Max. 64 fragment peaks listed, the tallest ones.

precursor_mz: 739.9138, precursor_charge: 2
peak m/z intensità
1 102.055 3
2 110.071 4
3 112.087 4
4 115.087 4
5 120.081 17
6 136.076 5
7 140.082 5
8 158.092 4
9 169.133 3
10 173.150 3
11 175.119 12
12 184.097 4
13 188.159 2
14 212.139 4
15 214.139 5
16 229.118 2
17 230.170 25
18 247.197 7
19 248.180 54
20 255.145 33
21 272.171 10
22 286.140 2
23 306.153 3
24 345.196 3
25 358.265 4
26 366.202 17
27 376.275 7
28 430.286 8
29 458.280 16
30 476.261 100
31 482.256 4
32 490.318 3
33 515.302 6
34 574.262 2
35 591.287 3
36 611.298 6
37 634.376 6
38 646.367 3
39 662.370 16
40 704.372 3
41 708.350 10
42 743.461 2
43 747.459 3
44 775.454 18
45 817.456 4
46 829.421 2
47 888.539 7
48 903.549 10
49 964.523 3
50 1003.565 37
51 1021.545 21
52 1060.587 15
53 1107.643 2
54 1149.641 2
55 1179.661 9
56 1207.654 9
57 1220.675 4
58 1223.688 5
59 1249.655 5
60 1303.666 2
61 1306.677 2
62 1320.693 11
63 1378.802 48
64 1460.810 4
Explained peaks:
175.119	y1
272.171	y2
476.261	y4
591.287	y5
704.372	y6
817.456	y7
964.523	y8
1021.545	y9
458.280	b1
515.302	b2
662.370	b3
775.454	b4
888.539	b5
1003.565	b6
1060.587	b7
1207.654	b8
158.092	y1-NH3
255.145	y2-NH3
574.262	y5-NH3
430.286	a1
634.376	a3
747.459	a4
1179.661	a8
229.118	int LD
286.140	int LDG
112.087	imm. R-NH3
120.081	imm. F
230.170	intact tag
Best match: [+229.1629]-K[+100.0160]GFLLDGFPR
Match probability: 0.90
Modified residues: a TMT 6/10/11-plex tag on the N-terminus and succinylation on K1
Calculated monoisotopic mass: 1477.8132 Da
Precursor mass error: -0.1 ppm
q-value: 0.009
From protein: Adenylate kinase (adk, P65201)
Protein positions: 79-88
Measured neutral mass: 1477.813 Da

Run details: Material from Staphylococcus aureus was analysed. Sample conditions: tmt mix: ticagrelor doses and temperatures (2D thermal proteome profiling). Digestion enzyme: trypsin. Note that the instrument was Q Exactive.